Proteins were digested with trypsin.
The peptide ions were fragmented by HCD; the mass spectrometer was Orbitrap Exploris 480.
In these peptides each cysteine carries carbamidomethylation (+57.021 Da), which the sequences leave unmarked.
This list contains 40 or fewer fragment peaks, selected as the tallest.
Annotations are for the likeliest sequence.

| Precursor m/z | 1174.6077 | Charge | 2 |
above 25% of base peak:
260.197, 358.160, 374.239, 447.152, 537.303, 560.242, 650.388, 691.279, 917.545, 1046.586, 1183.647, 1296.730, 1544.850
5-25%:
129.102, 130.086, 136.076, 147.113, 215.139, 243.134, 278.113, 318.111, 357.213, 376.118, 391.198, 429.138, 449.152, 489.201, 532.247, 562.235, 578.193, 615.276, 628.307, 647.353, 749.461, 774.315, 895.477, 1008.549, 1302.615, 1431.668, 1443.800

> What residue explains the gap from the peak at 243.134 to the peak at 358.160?
The observed gap, 115.026, agrees with the residue mass of aspartate (D), 115.027.

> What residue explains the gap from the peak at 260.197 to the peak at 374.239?
Spacing 114.042 -> asparagine (N), residue mass 114.043.

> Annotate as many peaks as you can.
ion	m/z
y8	917.545
b3	358.160
y10	1183.647
y4	537.303
b5	560.242
y3	374.239
y5	650.388
y9	1046.586
b6	691.279
internal EDMA	447.152
y2	260.197
y11	1296.730
y13	1544.850
y1	147.113
b12	1431.668
internal DMA	318.111
y12	1443.800
b2	243.134
internal LYN	391.198
internal YN	278.113
y1-H2O	129.102
imm(Y)	136.076
y3-NH3	357.213
a2	215.139
b4	489.201
b11	1302.615
internal EDM	376.118
a5	532.247
internal DMAM	449.152
y6	749.461
y1-NH3	130.086

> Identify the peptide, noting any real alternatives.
{"IEDMAMLTFLHEPAVLYNLK": "99%"}

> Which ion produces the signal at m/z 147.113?
m/z 147.113, ion y1, the last residue (K), charge 1+.

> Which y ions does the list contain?
y1, y2, y3, y4, y5, y6, y8, y9, y10, y11, y12 and y13.

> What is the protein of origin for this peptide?
Myosin-6 (Myh6, Q02566), residues 87 to 106; it is shared, with other genes numbering 1.

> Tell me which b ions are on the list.
b2, b3, b4, b5, b6, b11 and b12.